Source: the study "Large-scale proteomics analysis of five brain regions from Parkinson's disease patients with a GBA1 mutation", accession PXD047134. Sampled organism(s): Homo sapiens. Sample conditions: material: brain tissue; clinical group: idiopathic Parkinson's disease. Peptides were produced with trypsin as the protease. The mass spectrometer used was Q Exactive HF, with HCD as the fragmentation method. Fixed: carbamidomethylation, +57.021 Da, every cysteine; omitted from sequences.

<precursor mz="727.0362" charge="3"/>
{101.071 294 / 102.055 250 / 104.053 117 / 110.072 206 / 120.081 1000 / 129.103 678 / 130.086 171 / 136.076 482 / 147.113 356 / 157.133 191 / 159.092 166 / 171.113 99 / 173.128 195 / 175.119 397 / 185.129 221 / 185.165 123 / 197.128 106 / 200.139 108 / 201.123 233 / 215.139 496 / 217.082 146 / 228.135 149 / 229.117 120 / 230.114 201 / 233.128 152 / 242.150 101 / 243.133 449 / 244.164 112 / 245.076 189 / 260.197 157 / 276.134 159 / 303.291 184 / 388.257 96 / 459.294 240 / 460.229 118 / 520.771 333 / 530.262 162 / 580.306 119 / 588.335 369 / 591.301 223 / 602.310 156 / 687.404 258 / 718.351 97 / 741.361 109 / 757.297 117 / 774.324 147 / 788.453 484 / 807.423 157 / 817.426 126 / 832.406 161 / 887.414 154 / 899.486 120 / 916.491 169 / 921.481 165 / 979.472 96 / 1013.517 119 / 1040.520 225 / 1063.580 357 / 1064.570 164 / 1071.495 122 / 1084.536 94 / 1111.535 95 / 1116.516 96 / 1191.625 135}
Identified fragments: 101.071 imm Q | 102.055 imm E | 120.081 imm F | 129.103 y1-H2O | 130.086 y1-NH3 | 147.113 y1 | 215.139 a2 | 243.133 b2 | 260.197 y2 | 388.257 y3 | 459.294 y4 | 588.335 y5 | 687.404 y6 | 757.297 b7-NH3 | 774.324 b7 | 788.453 y7 | 817.426 y14²⁺ | 887.414 b8 | 899.486 y8-NH3 | 1063.580 y9 | 1116.516 b10 | 1191.625 y10
Rank 1: LEESSNNLTQFQTVEAQLK
Match confidence: confident, 99%
Formula: C93H151N25O35; Calculated monoisotopic mass: 2178.0804 Da; Error: +2.9 ppm; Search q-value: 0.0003